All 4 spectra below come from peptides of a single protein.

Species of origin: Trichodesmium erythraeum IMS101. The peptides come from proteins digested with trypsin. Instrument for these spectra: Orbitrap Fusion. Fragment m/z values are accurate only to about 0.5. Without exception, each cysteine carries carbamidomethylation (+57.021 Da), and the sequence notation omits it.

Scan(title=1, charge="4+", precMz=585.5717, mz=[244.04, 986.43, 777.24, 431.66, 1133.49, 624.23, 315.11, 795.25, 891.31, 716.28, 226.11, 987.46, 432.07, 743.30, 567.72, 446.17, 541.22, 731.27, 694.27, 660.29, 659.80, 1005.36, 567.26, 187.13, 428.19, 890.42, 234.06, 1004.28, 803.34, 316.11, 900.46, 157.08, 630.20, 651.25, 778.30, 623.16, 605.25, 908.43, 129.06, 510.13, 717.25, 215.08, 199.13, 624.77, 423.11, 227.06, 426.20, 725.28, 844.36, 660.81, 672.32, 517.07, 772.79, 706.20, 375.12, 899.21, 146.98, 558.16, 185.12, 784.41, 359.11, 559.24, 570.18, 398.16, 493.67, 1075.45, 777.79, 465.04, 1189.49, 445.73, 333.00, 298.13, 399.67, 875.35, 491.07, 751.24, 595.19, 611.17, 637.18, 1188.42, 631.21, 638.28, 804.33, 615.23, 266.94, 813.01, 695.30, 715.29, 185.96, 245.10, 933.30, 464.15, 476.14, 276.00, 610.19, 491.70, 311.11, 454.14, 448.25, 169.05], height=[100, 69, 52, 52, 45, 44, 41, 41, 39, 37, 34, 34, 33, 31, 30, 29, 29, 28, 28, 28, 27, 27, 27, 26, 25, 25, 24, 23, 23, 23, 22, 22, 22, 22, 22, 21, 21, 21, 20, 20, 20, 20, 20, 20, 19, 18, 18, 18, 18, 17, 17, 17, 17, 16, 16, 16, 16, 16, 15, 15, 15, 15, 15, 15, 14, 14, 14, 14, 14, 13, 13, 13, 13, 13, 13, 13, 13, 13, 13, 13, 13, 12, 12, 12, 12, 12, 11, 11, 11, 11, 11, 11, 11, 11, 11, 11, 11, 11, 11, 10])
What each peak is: 146.98 is y1 +K | 244.04 is y2 +P | 315.11 is y3 +A | 428.19 is y4 +I | 541.22 is y5 +L | 784.41 is y7 +DK | 986.43 is y9 +SD | 1133.49 is y10 +F | 567.26 is y10^2 | 624.23 is y11^2 +N | 659.80 is y12^2 +A | 716.28 is y13^2 +L | 772.79 is y14^2 +L | 276.00 is b2 +M(ox)K | 423.11 is b3 +F | 510.13 is b4 +S | 623.16 is b5 +I | 694.27 is b6 +A | 795.25 is b7 +T | 398.16 is b7^2 | 908.43 is b8 +L | 226.11 is y2-18 | 605.25 is b5-18 | 777.24 is b7-18 | 695.30 is b6 isotope | 987.46 is y9 isotope
Call: M(ox)KFSIATLLANFSDDKLIAPK
Confidence: 99%

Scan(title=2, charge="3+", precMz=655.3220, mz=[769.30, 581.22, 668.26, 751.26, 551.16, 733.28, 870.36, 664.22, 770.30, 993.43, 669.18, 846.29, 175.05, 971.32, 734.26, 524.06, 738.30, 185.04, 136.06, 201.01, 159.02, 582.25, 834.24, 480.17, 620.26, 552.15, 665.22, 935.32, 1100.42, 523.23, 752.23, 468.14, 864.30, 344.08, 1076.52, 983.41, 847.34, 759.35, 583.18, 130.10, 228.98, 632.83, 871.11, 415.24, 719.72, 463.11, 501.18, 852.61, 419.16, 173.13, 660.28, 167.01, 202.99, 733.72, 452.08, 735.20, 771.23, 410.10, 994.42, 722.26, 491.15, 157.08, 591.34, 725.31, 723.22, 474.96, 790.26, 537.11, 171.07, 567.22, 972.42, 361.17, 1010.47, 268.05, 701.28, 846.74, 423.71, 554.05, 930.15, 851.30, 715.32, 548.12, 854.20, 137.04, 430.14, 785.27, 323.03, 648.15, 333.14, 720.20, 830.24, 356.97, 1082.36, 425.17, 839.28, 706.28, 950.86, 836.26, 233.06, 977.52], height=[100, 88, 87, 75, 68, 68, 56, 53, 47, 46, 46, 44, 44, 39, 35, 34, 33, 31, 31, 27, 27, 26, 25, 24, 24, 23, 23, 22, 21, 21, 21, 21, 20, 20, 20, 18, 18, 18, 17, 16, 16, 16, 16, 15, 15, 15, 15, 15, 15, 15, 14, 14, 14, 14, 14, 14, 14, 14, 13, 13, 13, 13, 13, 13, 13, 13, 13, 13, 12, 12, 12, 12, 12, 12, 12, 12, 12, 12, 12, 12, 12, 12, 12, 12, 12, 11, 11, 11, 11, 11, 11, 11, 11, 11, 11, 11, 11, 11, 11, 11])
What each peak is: 175.05 is y1 +R | 361.17 is y2 +W | 524.06 is y3 +Y | 581.22 is y4 +G | 668.26 is y5 +S | 769.30 is y6 +T | 870.36 is y7 +T | 971.32 is y8 +T | 1100.42 is y9 +E | 228.98 is b2 +DI | 480.17 is b4 +NH | 551.16 is b5 +A | 664.22 is b6 +L | 751.26 is b7 +S | 864.30 is b8 +I | 993.43 is b9 +E | 157.08 is y1-18 | 344.08 is y2-17 | 463.11 is b4-17 | 733.28 is b7-18 | 1076.52 is b10-18 | 523.23 is a5 | 136.06 is immonium Y | 159.02 is immonium W | 552.15 is b5 isotope | 582.25 is y4 isotope | 665.22 is b6 isotope | 669.18 is y5 isotope | 770.30 is y6 isotope | 972.42 is y8 isotope | 994.42 is b9 isotope
Call: DINHALSIETTTSGYWR
Confidence: 99%

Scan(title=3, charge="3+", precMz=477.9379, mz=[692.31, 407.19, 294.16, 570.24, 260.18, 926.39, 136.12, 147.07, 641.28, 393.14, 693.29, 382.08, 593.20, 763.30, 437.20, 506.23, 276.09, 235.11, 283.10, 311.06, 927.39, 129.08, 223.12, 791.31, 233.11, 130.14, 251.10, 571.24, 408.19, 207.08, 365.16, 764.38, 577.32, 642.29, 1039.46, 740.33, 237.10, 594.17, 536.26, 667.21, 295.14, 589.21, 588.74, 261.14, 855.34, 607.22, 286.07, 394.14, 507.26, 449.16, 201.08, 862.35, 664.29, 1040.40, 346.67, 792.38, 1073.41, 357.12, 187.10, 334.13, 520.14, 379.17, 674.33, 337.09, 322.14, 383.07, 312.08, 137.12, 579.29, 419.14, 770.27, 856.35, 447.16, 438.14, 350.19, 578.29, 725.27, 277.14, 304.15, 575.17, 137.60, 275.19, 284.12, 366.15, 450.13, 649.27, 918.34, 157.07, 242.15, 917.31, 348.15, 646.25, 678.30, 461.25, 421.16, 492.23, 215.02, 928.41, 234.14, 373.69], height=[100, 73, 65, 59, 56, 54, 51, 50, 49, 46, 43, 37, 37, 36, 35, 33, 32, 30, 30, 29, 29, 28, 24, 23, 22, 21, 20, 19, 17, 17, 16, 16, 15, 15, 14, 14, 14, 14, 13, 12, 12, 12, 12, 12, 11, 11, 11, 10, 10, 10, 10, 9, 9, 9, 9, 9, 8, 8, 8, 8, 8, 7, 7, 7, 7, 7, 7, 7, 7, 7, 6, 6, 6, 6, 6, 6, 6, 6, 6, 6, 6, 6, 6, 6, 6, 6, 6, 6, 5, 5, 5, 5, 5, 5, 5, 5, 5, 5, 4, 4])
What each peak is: 147.07 is y1 +K | 260.18 is y2 +I | 407.19 is y3 +F | 570.24 is y4 +Y | 641.28 is y5 +A | 740.33 is y6 +V | 855.34 is y7 +D | 926.39 is y8 +A | 1039.46 is y9 +I | 520.14 is y9^2 | 589.21 is y10^2 +H | 667.21 is y12^2 +GV | 157.07 is b2 +VG | 393.14 is b4 +VH | 506.23 is b5 +I | 577.32 is b6 +A | 692.31 is b7 +D | 346.67 is b7^2 | 791.31 is b8 +V | 862.35 is b9 +A | 242.15 is y2-18 | 674.33 is b7-18 | 365.16 is a4 | 129.08 is a2 or y1-18 | 136.12 is immonium Y | 394.14 is b4 isotope | 408.19 is y3 isotope | 507.26 is b5 isotope | 571.24 is y4 isotope | 578.29 is b6 isotope | 642.29 is y5 isotope | 693.29 is b7 isotope | 792.38 is b8 isotope | 856.35 is y7 isotope | 927.39 is y8 isotope | 1040.40 is y9 isotope
Call: VGVHIADVAYFIK
Confidence: 99%

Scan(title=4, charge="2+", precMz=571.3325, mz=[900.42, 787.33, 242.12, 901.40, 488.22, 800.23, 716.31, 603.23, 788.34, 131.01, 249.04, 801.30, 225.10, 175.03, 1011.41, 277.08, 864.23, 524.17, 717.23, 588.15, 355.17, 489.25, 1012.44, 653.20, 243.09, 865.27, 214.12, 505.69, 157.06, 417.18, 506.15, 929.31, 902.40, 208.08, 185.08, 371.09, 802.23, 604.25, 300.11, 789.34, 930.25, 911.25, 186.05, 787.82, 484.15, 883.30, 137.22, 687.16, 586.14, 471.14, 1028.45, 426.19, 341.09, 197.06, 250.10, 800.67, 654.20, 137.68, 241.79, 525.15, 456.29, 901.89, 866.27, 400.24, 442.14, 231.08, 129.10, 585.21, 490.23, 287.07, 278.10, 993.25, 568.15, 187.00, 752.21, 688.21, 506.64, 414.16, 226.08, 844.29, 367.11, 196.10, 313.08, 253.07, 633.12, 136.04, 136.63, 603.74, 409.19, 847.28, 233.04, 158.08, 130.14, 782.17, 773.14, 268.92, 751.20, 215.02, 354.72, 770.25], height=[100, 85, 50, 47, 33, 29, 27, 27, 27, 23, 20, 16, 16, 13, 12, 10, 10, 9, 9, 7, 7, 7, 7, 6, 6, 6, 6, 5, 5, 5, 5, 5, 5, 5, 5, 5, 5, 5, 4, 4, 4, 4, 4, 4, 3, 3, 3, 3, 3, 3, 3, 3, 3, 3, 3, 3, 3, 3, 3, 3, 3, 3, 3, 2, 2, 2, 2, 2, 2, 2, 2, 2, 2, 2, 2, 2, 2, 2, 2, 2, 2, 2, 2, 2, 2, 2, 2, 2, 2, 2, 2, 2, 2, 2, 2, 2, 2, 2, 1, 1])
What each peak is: 175.03 is y1 +R | 417.18 is y3 +LE | 488.22 is y4 +A | 603.23 is y5 +D | 716.31 is y6 +L | 787.33 is y7 +A | 900.42 is y8 +I | 1028.45 is y9 +Q | 242.12 is b2 +LQ | 355.17 is b3 +I | 426.19 is b4 +A | 157.06 is y1-18 | 287.07 is y2-17 | 400.24 is y3-17 | 585.21 is y5-18 | 1011.41 is y9-17 | 225.10 is b2-17 | 214.12 is a2 | 489.25 is y4 isotope | 717.23 is y6 isotope | 901.40 is y8 isotope | 1012.44 is y9-17 isotope
Call: LQIALDALER
Confidence: 99%

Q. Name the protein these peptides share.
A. RNAse R (Tery_1511, Q115M8).

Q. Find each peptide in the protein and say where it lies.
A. MKFSIATLLANFSDDKLIAPK (1-21), LQIALDALER (38-47), DINHALSIETTTSGYWR (268-284), VGVHIADVAYFIK (285-297).

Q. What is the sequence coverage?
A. The coverage comes to 61 of 766 residues, or 8%.